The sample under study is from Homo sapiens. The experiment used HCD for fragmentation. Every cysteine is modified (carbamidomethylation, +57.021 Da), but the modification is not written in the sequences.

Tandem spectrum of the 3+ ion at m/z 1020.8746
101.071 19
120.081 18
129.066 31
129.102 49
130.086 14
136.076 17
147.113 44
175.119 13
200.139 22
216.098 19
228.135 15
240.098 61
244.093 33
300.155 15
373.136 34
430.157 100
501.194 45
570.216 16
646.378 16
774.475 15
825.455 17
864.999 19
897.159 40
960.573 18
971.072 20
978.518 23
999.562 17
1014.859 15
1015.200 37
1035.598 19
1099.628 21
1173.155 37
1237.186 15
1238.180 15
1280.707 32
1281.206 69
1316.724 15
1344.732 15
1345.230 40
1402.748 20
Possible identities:
* (+42.01)-SQDGASQFQEVIRQELELSVKKELEK, 0.99
Chemical formula: C132H218N36O47; Calculated monoisotopic mass: 3059.5775 Da; Precursor mass error: +8.0 ppm; Intensity explained: 79%; Species: Homo sapiens; Residues whose order the peaks leave open: S1-D3, V11-I12, R13-L18, S19-V20, K22-E25
Fragment annotation: 430.157 (b4) | 1281.206 (y21^2+ iso1) | 240.098 (b2-18) | 129.102 (y1-18) | 501.194 (b5) | 147.113 (y1) | 1345.230 (y23^2+ iso1) | 1015.200 (precursor-17^3+) | 1173.155 (y19^2+) | 373.136 (b3) | 244.093 (internal QD) | 1280.707 (y21^2+) | 129.066 (internal GA) | 1099.628 (y18^2+) | 971.072 (y16^2+) | 101.071 (immonium Q) | 216.098 (internal SQ) | 864.999 (y14^2+) | 1035.598 (y17^2+) | 960.573 (y8) | 120.081 (immonium F) | 646.378 (y5) | 570.216 (b6-18) | 1344.732 (y23^2+) | 774.475 (y6) | 1014.859 (precursor-18^3+) | 1237.186 (y20^2+) | 130.086 (y1-17)